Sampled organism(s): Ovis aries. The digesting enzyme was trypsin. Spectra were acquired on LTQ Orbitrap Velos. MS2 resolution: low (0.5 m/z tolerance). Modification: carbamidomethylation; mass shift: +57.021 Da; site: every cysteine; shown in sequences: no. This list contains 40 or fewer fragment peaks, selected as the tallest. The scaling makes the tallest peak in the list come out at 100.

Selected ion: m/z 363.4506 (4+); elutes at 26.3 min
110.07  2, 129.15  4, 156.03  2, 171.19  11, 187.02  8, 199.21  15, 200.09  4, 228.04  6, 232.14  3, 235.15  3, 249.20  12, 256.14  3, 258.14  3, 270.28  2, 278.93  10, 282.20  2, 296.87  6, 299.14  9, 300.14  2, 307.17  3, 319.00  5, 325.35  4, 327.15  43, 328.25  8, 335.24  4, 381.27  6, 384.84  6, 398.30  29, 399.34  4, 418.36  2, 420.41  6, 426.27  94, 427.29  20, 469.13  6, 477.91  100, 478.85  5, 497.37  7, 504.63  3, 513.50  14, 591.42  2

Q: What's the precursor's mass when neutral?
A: (m/z − 1.00728) × 4 = 1449.773 Da.

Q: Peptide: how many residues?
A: 14 residues long.

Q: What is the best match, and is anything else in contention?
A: VVAGVASALAHRYH (very likely)

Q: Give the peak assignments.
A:
imm H: 110.07
y1+: 156.03
a2+: 171.19
b2+: 199.21
b6++: 249.20
b3+: 270.28
a4+: 299.14
b4+: 327.15
a5+: 398.30
b5+: 426.27
b5+ M+1: 427.29
y8++: 477.91
b6+: 497.37
y9++: 513.50
y11++: 591.42

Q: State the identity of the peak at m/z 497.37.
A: The peak at m/z 497.37 is b6+: the first 6 residues (VVAGVA), charge 1+.

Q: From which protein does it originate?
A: Hemoglobin subunit beta-C (HBBC, P68056), residues 129 to 142.

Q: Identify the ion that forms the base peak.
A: The ion observed at m/z 477.91 is y8++. It represents the last 8 residues (SALAHRYH), charge 2+.